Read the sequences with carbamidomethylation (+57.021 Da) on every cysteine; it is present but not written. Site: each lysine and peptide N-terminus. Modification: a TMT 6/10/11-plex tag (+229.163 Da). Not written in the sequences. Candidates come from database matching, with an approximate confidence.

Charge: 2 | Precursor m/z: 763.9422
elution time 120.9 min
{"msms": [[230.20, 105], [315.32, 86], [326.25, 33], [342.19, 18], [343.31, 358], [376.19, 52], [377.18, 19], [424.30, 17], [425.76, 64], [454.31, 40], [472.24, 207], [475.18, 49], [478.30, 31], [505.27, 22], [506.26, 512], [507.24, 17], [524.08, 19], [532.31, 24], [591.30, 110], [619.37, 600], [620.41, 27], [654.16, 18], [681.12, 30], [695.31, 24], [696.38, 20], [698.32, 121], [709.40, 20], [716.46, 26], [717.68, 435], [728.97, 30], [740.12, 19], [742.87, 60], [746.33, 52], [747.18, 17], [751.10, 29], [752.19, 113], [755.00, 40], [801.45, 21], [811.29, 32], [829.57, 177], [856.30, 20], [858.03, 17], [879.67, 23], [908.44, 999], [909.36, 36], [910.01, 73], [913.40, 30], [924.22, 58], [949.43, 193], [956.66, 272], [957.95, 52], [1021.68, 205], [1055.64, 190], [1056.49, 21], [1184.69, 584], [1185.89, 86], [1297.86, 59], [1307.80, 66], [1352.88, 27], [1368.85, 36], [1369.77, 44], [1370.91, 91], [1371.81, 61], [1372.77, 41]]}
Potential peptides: {"IYIPLPEEPAR": "99%"}
PTMs: only the fixed ones; Calculated mass: 1525.8707 Da; Mass error: -0.6 ppm; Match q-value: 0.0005; Protein: Vacuolar protein sorting-associated protein 4A (PAPYR_3255, A0ABQ8UQ55); Precursor neutral mass: 1525.870 Da; Residues whose order the peaks leave open: P6-E7, E8-A10
Ions assigned: 315.32 -> a1, 326.25 -> y3-NH3, 343.31 -> b1 or y3, 454.31 -> y4-H2O, 472.24 -> y4, 478.30 -> a2, 506.26 -> b2, 507.24 -> b2 iso1, 591.30 -> a3, 619.37 -> b3, 620.41 -> b3 iso1, 698.32 -> y6, 716.46 -> b4, 755.00 -> p-H2O++, 829.57 -> b5, 908.44 -> y8, 909.36 -> y8 iso1, 1021.68 -> y9, 1055.64 -> b7, 1056.49 -> b7 iso1, 1184.69 -> y10, 1352.88 -> b10

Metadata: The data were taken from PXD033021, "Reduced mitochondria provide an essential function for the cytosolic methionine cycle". Organism: Paratrimastix pyriformis. Peptides were generated by digestion with trypsin. MS/MS on Orbitrap Fusion, fragmentation by CID. Low-resolution MS/MS; allow 0.5 m/z on fragment masses.